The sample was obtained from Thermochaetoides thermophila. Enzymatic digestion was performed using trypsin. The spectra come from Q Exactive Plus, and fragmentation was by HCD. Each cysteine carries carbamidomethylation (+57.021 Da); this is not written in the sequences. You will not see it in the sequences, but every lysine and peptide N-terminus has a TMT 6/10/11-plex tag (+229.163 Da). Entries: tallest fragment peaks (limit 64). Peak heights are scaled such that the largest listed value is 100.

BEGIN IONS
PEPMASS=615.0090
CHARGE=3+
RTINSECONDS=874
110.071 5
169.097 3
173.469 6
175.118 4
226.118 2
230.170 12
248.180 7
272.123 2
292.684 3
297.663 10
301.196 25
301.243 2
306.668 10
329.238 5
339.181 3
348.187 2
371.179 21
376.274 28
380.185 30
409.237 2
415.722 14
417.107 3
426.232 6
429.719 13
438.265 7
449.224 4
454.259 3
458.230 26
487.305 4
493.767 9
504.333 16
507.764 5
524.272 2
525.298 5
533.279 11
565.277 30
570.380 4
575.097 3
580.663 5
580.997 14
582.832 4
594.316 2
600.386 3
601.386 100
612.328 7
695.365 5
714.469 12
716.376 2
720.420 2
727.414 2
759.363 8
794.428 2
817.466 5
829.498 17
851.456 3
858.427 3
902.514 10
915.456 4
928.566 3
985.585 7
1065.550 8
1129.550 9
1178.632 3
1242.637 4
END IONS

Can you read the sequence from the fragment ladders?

Precursor m/z = 615.0090, charge = 3+, neutral mass = 1842.005 Da.

We read the y series from the C-terminus, starting from water plus a proton (19.018):
y1 376.274: +357.256 = K(+229.16)
y2 504.333: +128.059 = Q
y3 601.386: +97.053 = P
y4 714.469: +113.083 = L/I
y5 829.498: +115.029 = D
y6 928.566: +99.068 = V
y7 985.585: +57.019 = G
MH+ exceeds the last y ion by 857.43, corresponding to an unread stretch

b ladder from the N-terminus, baseline proton = 1.007:
b2 438.265: +437.258 = a gap (could be A + H, after taking off the terminal +229.16, in either order)
b3 525.298: +87.033 = S
b4 612.328: +87.030 = S
b5 759.363: +147.035 = M(+15.99)
b6 858.427: +99.064 = V
b7 915.456: +57.029 = G
b9 1129.550: +214.094 = a gap (could be D + V, in either order)
b10 1242.637: +113.087 = L/I
Delta (MH+ - H2O - last b): 582.36 = an unread stretch

What the steps support is [437.258]SSM(ox)VGVDLPQK; they leave the rest open. Mass does not tell L from I, so L stands for either.

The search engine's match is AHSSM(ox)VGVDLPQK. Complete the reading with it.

(tmt)-AH weighs 437.259, for the gap of 437.258.
Its calculated mass is 1842.008 Da, and the precursor gives 1842.005.

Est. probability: 0.99
Marked peaks: Imm-H (110.071); internal PQ (226.118); cleaved tag (230.170); internal GVD (272.123); y3-NH3^2+ (292.684); b4-H2O^2+ (297.663); y3^2+ (301.196); b4^2+ (306.668); b5-H2O^2+ (371.179); y1 (376.274); b5^2+ (380.185); b6^2+ (429.719); b2 (438.265); b7-H2O^2+ (449.224); b7^2+ (458.230); y2-NH3 (487.305); y2 (504.333); b8^2+ (507.764); b3 (525.298); b9^2+ (565.277); b4-H2O (594.316); y3 (601.386); b4 (612.328); b5-CH4SO (695.365); y4 (714.469); b5 (759.363); y5 (829.498); b7-CH4SO (851.456); b6 (858.427); b7 (915.456); y6 (928.566); y7 (985.585); b9-CH4SO (1065.550); b9 (1129.550); b10-CH4SO (1178.632); b10 (1242.637)